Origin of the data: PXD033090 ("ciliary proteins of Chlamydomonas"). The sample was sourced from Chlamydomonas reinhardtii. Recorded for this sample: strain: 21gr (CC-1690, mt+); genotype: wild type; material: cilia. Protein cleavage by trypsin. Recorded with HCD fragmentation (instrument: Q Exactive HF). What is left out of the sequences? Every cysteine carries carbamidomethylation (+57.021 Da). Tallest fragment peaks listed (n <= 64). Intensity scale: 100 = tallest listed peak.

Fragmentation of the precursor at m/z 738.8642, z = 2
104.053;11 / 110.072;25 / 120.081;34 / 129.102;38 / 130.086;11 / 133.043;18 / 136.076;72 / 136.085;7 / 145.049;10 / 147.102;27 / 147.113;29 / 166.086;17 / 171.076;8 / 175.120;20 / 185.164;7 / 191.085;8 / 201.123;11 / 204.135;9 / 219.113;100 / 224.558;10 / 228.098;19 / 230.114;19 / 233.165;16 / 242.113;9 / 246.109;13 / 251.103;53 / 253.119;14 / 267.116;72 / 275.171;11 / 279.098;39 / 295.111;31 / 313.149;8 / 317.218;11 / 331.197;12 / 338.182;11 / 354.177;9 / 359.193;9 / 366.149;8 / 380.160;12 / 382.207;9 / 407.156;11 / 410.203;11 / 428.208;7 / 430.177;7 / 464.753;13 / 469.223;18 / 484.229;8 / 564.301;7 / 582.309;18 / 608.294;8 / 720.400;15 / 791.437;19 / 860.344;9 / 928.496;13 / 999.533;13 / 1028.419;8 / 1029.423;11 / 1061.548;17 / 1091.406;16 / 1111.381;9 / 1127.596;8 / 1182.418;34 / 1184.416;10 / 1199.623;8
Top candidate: DYAGAAHAFQQGLK
Probability: 99%
PTMs: none; Molecular formula: C66H97N19O20; Calculated mass: 1475.7157 Da; Precursor error: -1.3 ppm; Bonds covered: 9 of 13; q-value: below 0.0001; Species: Chlamydomonas reinhardtii
Assignments:
  147.113 y1
  317.218 y3
  720.400 y6
  791.437 y7
  928.496 y8
  464.753 y8^2
  999.533 y9
  1127.596 y11
  564.301 y11^2
  279.098 b2
  407.156 b4
  129.102 y1-H2O
  130.086 y1-NH3
  251.103 a2
  484.229 int HAFQ
  110.072 immonium H
  120.081 immonium F
  136.076 immonium Y